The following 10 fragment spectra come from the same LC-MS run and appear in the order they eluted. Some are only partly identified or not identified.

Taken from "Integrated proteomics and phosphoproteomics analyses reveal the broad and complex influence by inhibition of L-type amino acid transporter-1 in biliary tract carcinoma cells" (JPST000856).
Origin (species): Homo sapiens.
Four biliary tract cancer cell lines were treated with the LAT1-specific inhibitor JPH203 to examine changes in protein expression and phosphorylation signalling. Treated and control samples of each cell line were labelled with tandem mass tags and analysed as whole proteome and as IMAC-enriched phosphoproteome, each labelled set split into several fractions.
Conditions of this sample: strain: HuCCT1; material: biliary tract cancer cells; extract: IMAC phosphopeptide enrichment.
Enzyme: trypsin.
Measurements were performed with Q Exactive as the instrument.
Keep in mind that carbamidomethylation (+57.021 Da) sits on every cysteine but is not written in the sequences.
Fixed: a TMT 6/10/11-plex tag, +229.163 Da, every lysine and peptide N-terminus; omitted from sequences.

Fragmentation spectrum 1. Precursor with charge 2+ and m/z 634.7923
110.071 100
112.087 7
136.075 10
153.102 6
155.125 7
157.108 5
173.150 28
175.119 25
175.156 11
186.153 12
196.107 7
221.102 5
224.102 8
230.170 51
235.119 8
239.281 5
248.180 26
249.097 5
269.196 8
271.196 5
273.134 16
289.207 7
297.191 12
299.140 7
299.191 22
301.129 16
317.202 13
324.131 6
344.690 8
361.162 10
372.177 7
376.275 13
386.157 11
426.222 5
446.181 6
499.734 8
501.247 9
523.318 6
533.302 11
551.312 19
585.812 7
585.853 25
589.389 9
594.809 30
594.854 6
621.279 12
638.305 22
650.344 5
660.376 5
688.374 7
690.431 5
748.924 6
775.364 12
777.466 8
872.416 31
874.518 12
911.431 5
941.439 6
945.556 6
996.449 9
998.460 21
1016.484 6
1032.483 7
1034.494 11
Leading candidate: S[+79.9663]PHHYYR, probability 95%
Chemical formula: C52[13C]4H79N15[15N]O16P
Fragment matches: immonium H = 110.07; immonium R-NH3 = 112.09; immonium Y = 136.08; y1-H2O = 157.11; y1 = 175.12; whole tag = 230.17; int PHH = 372.18; y3 = 501.25; b3-H3PO4 = 533.30; y4-NH3 = 621.28; y4 = 638.31; y5 = 775.36; y6 = 872.42

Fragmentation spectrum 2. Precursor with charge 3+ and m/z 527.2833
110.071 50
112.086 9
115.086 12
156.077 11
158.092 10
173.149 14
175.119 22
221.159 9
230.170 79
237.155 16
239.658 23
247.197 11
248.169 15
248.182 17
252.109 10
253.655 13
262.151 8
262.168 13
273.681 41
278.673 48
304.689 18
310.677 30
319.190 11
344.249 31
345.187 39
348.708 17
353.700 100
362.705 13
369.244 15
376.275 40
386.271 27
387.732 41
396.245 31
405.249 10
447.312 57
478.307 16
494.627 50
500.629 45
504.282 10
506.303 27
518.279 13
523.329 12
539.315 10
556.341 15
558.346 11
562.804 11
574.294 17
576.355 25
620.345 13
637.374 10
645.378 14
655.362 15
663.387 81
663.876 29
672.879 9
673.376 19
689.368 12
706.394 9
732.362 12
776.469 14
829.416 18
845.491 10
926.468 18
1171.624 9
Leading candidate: RHNS[+79.9663]ISEAK, probability 98%
Chemical formula: C58[13C]8H113N18[15N]2O22P
Fragment matches: immonium H = 110.07; immonium R-NH3 = 112.09; whole tag = 230.17; int HN = 252.11; b2-NH3++ = 253.66; b2++ = 262.17; b3-NH3++ = 310.68; b3++ = 319.19; b4-H3PO4++ = 353.70; y1 = 376.28; b1 = 386.27; y2 = 447.31; precursor-H3PO4+++ = 494.63; b2-NH3 = 506.30; b7-H3PO4++ = 518.28; b2 = 523.33; y3-H2O = 558.35; y3 = 576.36; b3-NH3 = 620.35; b3 = 637.37; y4-H2O = 645.38; y4 = 663.39; b4-H3PO4 = 706.39; y5 = 776.47; y6-H3PO4 = 845.49

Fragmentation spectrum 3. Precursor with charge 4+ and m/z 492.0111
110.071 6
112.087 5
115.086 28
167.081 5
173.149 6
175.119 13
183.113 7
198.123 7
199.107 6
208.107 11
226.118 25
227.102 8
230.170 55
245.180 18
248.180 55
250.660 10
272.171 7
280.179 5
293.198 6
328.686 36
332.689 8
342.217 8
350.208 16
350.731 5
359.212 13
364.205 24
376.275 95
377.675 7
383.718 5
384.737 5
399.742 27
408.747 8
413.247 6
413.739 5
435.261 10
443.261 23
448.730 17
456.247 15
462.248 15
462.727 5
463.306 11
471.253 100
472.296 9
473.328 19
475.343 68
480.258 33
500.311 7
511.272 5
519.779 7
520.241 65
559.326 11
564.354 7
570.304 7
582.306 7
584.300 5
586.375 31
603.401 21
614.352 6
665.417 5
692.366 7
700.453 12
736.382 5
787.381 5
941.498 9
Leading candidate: NRSS[+79.9663]AVDPEPQVK, probability 60% / NRS[+79.9663]SAVDPEPQVK, probability 35%
Fragment matches (top candidate): immonium R-NH3 = 112.09; int PQ-CO = 198.12; int PE-CO = 199.11; int PQ = 226.12; int PE = 227.10; whole tag = 230.17; b2++ = 250.66; b4-H3PO4++ = 328.69; y4-NH3++ = 342.22; y4++ = 350.73; b5-H3PO4++ = 364.21; y1 = 376.28; b4++ = 377.68; b6-H3PO4++ = 413.74; b6++ = 462.73; b7-H3PO4++ = 471.25; y2 = 475.34; b2 = 500.31; b8-H3PO4++ = 519.78; b7++ = 520.24; b9-H3PO4++ = 584.30; y3-NH3 = 586.38; y3 = 603.40; y4 = 700.45; b7-H3PO4 = 941.50

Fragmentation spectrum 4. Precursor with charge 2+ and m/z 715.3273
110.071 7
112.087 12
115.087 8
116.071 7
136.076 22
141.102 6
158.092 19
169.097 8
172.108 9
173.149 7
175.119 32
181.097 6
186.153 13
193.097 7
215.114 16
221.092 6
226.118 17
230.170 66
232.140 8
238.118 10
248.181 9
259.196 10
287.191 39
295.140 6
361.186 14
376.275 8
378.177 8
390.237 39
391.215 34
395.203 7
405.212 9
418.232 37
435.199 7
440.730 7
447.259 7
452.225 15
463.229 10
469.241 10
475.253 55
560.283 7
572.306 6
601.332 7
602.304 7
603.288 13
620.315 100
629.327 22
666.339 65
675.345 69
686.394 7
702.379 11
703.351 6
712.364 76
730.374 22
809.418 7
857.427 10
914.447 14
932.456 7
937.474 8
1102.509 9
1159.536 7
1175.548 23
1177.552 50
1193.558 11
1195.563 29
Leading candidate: GMGPGT[+79.9663]PAGYGR, probability 99%
Chemical formula: C55[13C]4H94N16[15N]O20PS
Fragment matches: immonium R-NH3 = 112.09; immonium Y = 136.08; int PA-CO = 141.10; y1-NH3 = 158.09; int PA = 169.10; y1 = 175.12; int GY-CO = 193.10; y2-NH3 = 215.11; int GY = 221.09; int PAG = 226.12; whole tag = 230.17; y2 = 232.14; a1 = 259.20; b1 = 287.19; y3-NH3 = 378.18; a2 = 390.24; y3 = 395.20; b2 = 418.23; y4-NH3 = 435.20; a3 = 447.26; y4 = 452.23; b3 = 475.25; b4 = 572.31; a5 = 601.33; y6-NH3 = 603.29; y6 = 620.32; b5 = 629.33; precursor-H3PO4++ = 666.34; y7-H3PO4 = 703.35; b6-H3PO4 = 712.36; b7-H3PO4 = 809.42; y9-H3PO4 = 857.43; y10-H3PO4 = 914.45; b9-H3PO4 = 937.47

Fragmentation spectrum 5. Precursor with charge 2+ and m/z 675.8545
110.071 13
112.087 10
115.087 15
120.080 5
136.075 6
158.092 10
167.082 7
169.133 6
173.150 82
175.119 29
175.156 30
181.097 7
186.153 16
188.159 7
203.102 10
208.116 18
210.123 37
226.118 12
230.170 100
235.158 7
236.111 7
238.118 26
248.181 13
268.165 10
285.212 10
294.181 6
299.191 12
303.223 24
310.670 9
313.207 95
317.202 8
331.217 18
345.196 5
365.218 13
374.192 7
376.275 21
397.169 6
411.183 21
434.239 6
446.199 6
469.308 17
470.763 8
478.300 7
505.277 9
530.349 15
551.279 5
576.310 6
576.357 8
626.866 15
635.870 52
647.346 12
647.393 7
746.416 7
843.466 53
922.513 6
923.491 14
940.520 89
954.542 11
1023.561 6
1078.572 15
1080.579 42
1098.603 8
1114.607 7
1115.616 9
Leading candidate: T[+79.9663]PPVALNSSR, probability 99%
Chemical formula: C52[13C]4H97N15[15N]O20P
Fragment matches: immonium R-NH3 = 112.09; y1-NH3 = 158.09; y1 = 175.12; whole tag = 230.17; int PVA = 268.17; int PPV = 294.18; int PPVA = 365.22; b1 = 411.18; y4-NH3 = 446.20; y9++ = 470.76; int PPVAL = 478.30; y5 = 576.31; precursor-H3PO4++ = 626.87; y6 = 647.35; y7 = 746.42; y8 = 843.47; y9-H2O = 922.51; y9-NH3 = 923.49; y9 = 940.52

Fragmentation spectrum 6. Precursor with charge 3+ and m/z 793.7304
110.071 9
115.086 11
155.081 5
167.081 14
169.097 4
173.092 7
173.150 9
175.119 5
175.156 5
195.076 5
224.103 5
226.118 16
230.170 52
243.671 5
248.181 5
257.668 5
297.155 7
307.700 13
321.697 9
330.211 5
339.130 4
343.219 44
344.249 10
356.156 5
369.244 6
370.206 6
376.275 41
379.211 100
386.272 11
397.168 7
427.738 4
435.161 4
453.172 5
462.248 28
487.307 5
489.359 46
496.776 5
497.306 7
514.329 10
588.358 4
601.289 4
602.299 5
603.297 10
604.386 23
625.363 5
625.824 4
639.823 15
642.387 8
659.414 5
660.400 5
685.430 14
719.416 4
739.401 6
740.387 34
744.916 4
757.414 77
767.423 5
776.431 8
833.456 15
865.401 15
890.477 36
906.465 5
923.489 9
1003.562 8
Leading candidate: RQQDPS[+79.9663]PGSNLGGGDDLK, probability 98%
Chemical formula: C90[13C]8H162N27[15N]2O37P
Fragment matches: int PG = 155.08; whole tag = 230.17; b2++ = 257.67; b3++ = 321.70; int PGSN = 356.16; b4-H2O++ = 370.21; y1 = 376.28; b4++ = 379.21; b1 = 386.27; b5++ = 427.74; b6-H3PO4++ = 462.25; y2 = 489.36; b2-NH3 = 497.31; b2 = 514.33; y3 = 604.39; b3-NH3 = 625.36; b10-H3PO4++ = 639.82; b3 = 642.39; y4 = 719.42; b4-H2O = 739.40; b4-NH3 = 740.39; b4 = 757.41; y5 = 776.43; y6 = 833.46; y7 = 890.48; b6-H3PO4 = 923.49; y8 = 1003.56

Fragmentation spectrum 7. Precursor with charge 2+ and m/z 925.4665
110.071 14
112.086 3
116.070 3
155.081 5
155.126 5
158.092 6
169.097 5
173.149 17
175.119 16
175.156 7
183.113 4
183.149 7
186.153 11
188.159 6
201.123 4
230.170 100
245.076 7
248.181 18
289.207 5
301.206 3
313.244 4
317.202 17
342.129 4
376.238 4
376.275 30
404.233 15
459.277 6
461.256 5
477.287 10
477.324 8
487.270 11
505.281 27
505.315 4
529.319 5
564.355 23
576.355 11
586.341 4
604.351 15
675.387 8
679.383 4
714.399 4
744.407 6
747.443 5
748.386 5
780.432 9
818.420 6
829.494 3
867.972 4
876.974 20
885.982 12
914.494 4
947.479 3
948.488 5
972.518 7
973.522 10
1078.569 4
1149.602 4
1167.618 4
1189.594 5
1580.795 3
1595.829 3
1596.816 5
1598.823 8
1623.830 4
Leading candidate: SSTVAS[+79.9663]LDTDSTK, probability 99%
Chemical formula: C68[13C]8H131N16[15N]2O32P
Fragment matches: whole tag = 230.17; a1 = 289.21; b1 = 317.20; a2 = 376.24; y1 = 376.28; b2 = 404.23; a3 = 477.29; y2 = 477.32; b3-H2O = 487.27; b3 = 505.28; y3 = 564.36; a4 = 576.36; b4-H2O = 586.34; b4 = 604.35; b5 = 675.39; y4 = 679.38; b6-H3PO4 = 744.41; y5 = 780.43; b8-H3PO4 = 972.52

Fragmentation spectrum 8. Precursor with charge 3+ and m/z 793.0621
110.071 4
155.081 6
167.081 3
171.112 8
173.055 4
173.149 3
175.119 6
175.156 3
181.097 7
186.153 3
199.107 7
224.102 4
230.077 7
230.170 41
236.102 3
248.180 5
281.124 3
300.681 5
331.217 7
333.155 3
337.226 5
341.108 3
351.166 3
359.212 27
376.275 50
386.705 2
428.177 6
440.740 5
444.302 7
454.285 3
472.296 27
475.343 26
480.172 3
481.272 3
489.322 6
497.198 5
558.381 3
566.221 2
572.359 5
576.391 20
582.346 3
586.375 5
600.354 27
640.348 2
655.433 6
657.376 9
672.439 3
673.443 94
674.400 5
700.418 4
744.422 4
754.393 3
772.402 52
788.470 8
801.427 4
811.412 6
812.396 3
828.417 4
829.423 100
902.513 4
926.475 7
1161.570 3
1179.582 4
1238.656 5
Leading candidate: ELQGDGPPSS[+79.9663]PTNDPTVK, probability 75% / ELQGDGPPS[+79.9663]SPTNDPTVK, probability 15% / ELQGDGPPSSPT[+79.9663]NDPTVK, probability 5%
Fragment matches (top candidate): int GP = 155.08; int PT-CO = 171.11; int GD = 173.06; int PT-H2O = 181.10; int PT = 199.11; int ND = 230.08; whole tag = 230.17; a1 = 331.22; y4++ = 337.23; b1 = 359.21; y1 = 376.28; int PTND = 428.18; a2 = 444.30; b2-H2O = 454.29; b2 = 472.30; y2 = 475.34; y3-H2O = 558.38; a3 = 572.36; y3 = 576.39; b3-H2O = 582.35; b3 = 600.35; b4-NH3 = 640.35; y4-H2O = 655.43; b4 = 657.38; y4 = 673.44; b5-H2O = 754.39; b5 = 772.40; y5 = 788.47; a6 = 801.43; b6-H2O = 811.41; b6-NH3 = 812.40; b6 = 829.42; y6 = 902.51; b7 = 926.48; b10-H3PO4 = 1179.58

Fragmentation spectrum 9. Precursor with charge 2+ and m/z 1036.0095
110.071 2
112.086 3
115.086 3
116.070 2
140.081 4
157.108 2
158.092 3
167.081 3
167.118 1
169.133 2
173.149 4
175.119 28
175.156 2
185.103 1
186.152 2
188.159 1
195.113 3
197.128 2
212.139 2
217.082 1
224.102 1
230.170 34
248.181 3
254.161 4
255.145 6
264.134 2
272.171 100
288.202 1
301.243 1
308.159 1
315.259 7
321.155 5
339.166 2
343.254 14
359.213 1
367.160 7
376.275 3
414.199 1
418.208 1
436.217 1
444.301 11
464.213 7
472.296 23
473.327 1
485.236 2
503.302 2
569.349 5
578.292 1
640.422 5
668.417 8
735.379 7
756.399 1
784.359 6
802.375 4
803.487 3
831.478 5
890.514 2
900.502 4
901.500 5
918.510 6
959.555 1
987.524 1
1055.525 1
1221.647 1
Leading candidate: LEPVYSPPGS[+79.9663]PPPGDPR, probability 98%
Chemical formula: C88[13C]4H141N21[15N]O30P
Fragment matches: immonium R-NH3 = 112.09; y1-H2O = 157.11; y1-NH3 = 158.09; int PP-CO = 167.12; int PV-CO = 169.13; y1 = 175.12; int PP = 195.11; int PV = 197.13; whole tag = 230.17; y2-H2O = 254.16; y2-NH3 = 255.15; y2 = 272.17; a1 = 315.26; int SPPG = 339.17; b1 = 343.25; int PPGD = 367.16; a2 = 444.30; int PPPGD = 464.21; b2 = 472.30; b3 = 569.35; a4 = 640.42; b4 = 668.42; y7 = 735.38; a5 = 803.49; b5 = 831.48; a6 = 890.51; b6-H2O = 900.50; b6-H2O isotope = 901.50; b6 = 918.51; y11-H3PO4 = 1055.53

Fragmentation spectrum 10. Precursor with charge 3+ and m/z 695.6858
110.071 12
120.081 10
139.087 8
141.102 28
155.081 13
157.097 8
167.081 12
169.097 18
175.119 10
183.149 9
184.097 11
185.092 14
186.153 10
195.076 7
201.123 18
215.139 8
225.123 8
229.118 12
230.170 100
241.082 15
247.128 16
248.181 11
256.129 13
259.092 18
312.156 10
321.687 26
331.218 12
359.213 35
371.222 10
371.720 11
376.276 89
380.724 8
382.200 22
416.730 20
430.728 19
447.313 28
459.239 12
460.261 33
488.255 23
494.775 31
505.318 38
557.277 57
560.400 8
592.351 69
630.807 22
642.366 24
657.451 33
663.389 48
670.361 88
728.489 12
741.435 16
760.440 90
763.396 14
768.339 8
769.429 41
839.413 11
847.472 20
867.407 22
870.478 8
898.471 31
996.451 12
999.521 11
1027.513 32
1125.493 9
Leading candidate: EES[+79.9663]LVEELSPASEK, probability 99%
Chemical formula: C81[13C]8H148N17[15N]2O35P
Fragment matches: int PA-CO = 141.10; int SP-CO = 157.10; int SP-H2O = 167.08; int PA = 169.10; int SP = 185.09; int LS = 201.12; int VE = 229.12; whole tag = 230.17; int EE-H2O = 241.08; int SPA = 256.13; int EE = 259.09; a1 = 331.22; b1 = 359.21; y5-H2O++ = 371.72; y1 = 376.28; y5++ = 380.72; a2 = 460.26; b2 = 488.26; y2 = 505.32; b3-H3PO4 = 557.28; y3 = 592.35; y4 = 663.39; b4-H3PO4 = 670.36; y5 = 760.44; b4 = 768.34; b5-H3PO4 = 769.43; a5 = 839.41; y6 = 847.47; b5 = 867.41; b6-H3PO4 = 898.47; b6 = 996.45; b7-H3PO4 = 1027.51; b7 = 1125.49